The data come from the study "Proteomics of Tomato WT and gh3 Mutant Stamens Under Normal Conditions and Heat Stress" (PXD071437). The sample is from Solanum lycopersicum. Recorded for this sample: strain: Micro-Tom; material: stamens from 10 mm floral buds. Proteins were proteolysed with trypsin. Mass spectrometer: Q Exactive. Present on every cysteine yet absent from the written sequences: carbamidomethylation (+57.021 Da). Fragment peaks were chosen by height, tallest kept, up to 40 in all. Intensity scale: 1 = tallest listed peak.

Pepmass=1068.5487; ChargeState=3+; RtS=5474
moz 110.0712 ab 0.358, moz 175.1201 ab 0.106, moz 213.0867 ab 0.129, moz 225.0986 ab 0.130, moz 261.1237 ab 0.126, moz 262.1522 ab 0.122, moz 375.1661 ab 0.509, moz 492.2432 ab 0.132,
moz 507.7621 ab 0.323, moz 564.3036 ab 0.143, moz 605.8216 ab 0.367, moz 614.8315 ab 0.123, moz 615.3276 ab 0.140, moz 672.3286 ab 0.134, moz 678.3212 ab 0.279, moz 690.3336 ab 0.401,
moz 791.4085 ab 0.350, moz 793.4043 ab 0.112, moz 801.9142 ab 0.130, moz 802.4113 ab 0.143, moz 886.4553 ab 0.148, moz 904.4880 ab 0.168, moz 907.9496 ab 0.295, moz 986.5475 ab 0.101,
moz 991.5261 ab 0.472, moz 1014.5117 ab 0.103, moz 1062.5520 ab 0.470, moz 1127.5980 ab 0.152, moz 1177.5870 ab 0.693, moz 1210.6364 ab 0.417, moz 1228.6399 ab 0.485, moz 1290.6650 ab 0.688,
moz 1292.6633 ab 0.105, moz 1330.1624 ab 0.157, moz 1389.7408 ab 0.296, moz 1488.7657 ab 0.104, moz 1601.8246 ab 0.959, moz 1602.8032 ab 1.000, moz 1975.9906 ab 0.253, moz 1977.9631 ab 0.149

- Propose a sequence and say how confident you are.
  {"HSIGASHPVQLTPYNPDVLDASILWTESR": 0.90}

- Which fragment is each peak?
  175.1201 y1 | 262.1522 y2 | 492.2432 y4 | 678.3212 y5 | 791.4085 y6 | 904.4880 y7 | 991.5261 y8 | 1062.5520 y9 | 1177.5870 y10 | 1290.6650 y11 | 1389.7408 y12 | 1601.8246 y14 | 1975.9906 y17 | 225.0986 b2 | 690.3336 b7 | 886.4553 b9 | 1014.5117 b10 | 507.7621 b10++ | 1127.5980 b11 | 564.3036 b11++ | 1228.6399 b12 | 614.8315 b12++ | 1488.7657 b14 | 1602.8032 b15 | 801.9142 b15++ | 907.9496 b17++ | 672.3286 b7-H2O | 1210.6364 b12-H2O | 605.8216 b12-H2O++ | 793.4043 b15-NH3++ | 213.0867 int. PD | 261.1237 int. PY | 375.1661 int. PYN | 110.0712 imm(H) | 615.3276 b12++ isotope | 802.4113 b15++ isotope

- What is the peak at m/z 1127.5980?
  The ion b11 accounts for m/z 1127.5980: the first 11 residues (HSIGASHPVQL), charge 1+.

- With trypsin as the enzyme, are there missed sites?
  No missed sites.